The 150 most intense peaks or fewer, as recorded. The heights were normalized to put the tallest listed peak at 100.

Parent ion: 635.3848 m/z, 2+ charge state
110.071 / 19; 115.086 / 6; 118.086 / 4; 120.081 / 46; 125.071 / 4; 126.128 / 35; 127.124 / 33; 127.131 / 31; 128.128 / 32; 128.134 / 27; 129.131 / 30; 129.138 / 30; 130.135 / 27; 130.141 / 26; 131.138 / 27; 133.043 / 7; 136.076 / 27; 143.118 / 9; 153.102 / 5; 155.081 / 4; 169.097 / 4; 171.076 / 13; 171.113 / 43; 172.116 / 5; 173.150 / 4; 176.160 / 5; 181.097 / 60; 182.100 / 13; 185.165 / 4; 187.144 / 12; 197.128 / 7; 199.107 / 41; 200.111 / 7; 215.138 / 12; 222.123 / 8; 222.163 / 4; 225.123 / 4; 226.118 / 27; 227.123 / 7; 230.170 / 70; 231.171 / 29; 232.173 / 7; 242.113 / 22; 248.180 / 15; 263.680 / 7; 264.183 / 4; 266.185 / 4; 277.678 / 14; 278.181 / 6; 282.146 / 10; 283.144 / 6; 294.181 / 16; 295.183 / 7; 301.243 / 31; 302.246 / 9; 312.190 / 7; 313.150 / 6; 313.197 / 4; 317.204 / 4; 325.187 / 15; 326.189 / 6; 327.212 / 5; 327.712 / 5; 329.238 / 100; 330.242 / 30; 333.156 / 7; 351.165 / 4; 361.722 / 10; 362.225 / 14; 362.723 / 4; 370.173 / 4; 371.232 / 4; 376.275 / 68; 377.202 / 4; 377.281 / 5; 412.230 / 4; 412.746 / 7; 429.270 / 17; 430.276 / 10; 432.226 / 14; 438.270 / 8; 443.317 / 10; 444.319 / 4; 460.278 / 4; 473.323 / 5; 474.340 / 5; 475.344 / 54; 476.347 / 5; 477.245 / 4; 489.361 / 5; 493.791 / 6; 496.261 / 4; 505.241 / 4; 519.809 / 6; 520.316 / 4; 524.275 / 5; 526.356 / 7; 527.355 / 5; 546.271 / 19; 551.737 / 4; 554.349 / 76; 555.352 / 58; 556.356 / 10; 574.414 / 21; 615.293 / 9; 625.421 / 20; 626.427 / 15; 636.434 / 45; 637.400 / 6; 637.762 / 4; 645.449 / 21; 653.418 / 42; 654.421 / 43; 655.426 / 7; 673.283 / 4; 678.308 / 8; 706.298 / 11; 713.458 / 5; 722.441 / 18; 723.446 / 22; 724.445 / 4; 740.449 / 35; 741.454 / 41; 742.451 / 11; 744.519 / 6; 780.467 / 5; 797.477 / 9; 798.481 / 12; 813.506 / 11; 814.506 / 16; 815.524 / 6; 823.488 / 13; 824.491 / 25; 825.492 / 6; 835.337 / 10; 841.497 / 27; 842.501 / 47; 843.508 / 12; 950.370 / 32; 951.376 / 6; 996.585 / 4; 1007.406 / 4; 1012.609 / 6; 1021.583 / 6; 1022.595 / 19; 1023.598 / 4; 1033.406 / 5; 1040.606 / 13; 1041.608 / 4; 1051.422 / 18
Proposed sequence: (tmt)-VPQVSTPTLV (99%)
Modifications: a TMT 6/10/11-plex tag on the N-terminus; Calculated monoisotopic mass: 1268.7543 Da; Error: +0.6 ppm; Share of listed intensity explained: 41%; Bonds covered: 6 of 9; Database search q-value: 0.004; Neutral mass: 1268.755 Da; Termini: one end was not made by the enzyme; Order taken from the database: P2-Q3, P7-L9
Annotated peaks: 118.086 -> y1, 126.128 -> reporter ion, 127.124 -> reporter ion, 127.131 -> reporter ion, 128.128 -> reporter ion, 128.134 -> reporter ion, 129.131 -> reporter ion, 129.138 -> reporter ion, 130.135 -> reporter ion, 130.141 -> reporter ion, 131.138 -> reporter ion, 230.170 -> cleaved tag, 294.181 -> PTL-H2O internal, 295.183 -> PTL-H2O internal 13C, 301.243 -> a1, 302.246 -> a1 13C, 312.190 -> PTL internal, 325.187 -> PQV internal, 326.189 -> PQV internal 13C, 329.238 -> b1, 330.242 -> b1 13C, 429.270 -> y4, 430.276 -> y4 13C, 526.356 -> a3, 527.355 -> a3 13C, 554.349 -> b3, 555.352 -> b3 13C, 556.356 -> b3 13C2, 625.421 -> a4, 626.427 -> a4 13C, 653.418 -> b4, 722.441 -> b5-H2O, 740.449 -> b5, 813.506 -> a6, 823.488 -> b6-H2O, 841.497 -> b6, 1021.583 -> b8-H2O

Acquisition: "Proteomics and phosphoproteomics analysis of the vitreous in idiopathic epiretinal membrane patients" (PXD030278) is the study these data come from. The sample was prepared from Homo sapiens. Experimental condition: material: vitreous humor. Digestion was done with trypsin. Acquisition details: instrument Orbitrap Exploris 480, fragmentation HCD.